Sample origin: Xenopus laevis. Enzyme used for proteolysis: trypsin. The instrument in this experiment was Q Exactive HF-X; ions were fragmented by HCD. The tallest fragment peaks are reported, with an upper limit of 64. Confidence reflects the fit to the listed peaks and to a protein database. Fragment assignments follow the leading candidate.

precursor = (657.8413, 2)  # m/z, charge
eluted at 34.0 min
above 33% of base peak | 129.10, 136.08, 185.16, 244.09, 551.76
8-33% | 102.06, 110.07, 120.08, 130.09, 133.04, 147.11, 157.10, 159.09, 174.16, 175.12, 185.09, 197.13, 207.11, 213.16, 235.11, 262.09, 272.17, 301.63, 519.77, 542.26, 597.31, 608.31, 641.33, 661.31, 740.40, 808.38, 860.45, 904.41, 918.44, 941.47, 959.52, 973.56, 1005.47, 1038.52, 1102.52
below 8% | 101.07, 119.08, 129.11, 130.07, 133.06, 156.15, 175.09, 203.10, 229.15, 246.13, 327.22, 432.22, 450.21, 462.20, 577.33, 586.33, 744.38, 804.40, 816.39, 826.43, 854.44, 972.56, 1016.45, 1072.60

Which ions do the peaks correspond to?
m/z 120.08: immonium F
m/z 129.10: y1-H2O+
m/z 130.09: y1-NH3+
m/z 136.08: immonium Y
m/z 147.11: y1+
m/z 185.16: a2+
m/z 213.16: b2+
m/z 462.20: internal PSNY
m/z 519.77: y9-CH4SO++
m/z 542.26: y4+
m/z 551.76: y9++
m/z 608.31: y10++
m/z 641.33: y5+
m/z 740.40: y6-CH4SO+
m/z 804.40: y6+
m/z 854.44: y7-CH4SO+
m/z 918.44: y7+
m/z 941.47: y8-CH4SO+
m/z 1005.47: y8+
m/z 1038.52: y9-CH4SO+
m/z 1102.52: y9+

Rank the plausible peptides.
VLPSNYVM[Oxidation]TFK (confidence 99%)
Probably co-isolated: DQIVDLTVGNNK, charge 2, m/z 658.35; its peaks: b2+ 244.09, y4+ 432.22, y8+ 860.45, y9+ 959.52, y10+ 1072.60